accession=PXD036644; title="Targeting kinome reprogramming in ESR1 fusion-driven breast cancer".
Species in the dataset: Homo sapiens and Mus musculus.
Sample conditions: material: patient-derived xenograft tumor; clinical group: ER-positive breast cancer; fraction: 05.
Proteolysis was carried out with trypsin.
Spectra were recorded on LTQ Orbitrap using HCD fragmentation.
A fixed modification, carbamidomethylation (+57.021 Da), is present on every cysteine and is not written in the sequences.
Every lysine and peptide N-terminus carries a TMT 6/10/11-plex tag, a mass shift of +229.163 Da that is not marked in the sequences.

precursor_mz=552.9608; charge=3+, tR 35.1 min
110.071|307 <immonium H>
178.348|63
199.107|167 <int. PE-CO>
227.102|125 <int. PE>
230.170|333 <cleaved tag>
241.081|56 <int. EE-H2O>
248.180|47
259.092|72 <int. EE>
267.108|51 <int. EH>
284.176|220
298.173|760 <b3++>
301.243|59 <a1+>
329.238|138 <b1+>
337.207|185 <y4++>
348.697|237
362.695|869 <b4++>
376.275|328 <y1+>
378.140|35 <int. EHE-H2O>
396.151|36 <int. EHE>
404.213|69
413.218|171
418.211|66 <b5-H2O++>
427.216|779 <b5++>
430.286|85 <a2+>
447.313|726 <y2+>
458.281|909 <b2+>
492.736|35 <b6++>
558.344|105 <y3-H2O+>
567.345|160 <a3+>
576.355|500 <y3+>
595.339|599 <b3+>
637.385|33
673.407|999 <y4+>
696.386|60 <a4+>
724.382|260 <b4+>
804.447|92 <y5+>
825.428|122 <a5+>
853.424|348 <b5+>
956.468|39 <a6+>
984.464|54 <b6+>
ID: VEHEEMPEAK
Probability: 99%
PTMs: only the fixed ones; Formula: C66[13C]8H119N15[15N]2O23S; Monoisotopic mass: 1655.8595 Da; Mass error: +0.7 ppm; Cleavages seen: 9 of 9; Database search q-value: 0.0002